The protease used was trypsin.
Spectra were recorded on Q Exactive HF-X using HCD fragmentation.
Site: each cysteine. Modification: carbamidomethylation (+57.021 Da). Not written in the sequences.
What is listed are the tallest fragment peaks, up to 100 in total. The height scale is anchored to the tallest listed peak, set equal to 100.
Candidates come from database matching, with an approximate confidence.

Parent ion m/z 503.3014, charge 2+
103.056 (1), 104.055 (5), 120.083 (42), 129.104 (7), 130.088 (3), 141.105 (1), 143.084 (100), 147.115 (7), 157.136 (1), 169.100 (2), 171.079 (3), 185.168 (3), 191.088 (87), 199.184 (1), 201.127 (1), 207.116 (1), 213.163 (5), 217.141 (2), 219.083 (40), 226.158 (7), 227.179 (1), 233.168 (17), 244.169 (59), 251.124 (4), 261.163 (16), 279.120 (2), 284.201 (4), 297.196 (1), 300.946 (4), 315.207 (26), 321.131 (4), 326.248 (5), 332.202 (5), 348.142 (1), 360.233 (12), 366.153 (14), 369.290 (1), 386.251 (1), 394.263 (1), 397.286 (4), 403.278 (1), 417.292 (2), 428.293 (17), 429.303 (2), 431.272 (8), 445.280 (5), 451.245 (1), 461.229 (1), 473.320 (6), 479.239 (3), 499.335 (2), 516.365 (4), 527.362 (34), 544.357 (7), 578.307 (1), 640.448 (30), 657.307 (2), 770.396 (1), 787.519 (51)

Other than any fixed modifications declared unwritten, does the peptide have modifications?
Nope.

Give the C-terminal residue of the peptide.
K (lysine).

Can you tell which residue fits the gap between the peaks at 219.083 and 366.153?
Gap 147.070: phenylalanine (F), residue mass 147.068.

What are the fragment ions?
147.115  y1 +K
244.169  y2 +P
315.207  y3 +A
428.293  y4 +L
527.362  y5 +V
640.448  y6 +L
787.519  y7 +F
394.263  y7++
219.083  b2 +SM
366.153  b3 +F
479.239  b4 +L
578.307  b5 +V
129.104  y1-H2O
130.088  y1-NH3
226.158  y2-H2O
297.196  y3-H2O
348.142  b3-H2O
461.229  b4-H2O
191.088  a2
451.245  a4
141.105  AP-CO internal
169.100  AP internal
185.168  LV-CO internal
213.163  LV internal
233.168  FL-CO internal
251.124  MF-CO internal
261.163  FL internal
279.120  MF internal
284.201  VLA internal
326.248  LVL internal
360.233  FLV internal
397.286  LVLA internal
473.320  FLVL internal
104.055  imm(M)
120.083  imm(F)

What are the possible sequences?
SMFLVLAPK, 99%

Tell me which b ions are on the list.
b2, b3, b4 and b5.

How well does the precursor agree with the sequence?
Error in ppm: +15.3 (calculated m/z 503.2937).

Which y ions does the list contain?
y1, y2, y3, y4, y5, y6 and y7.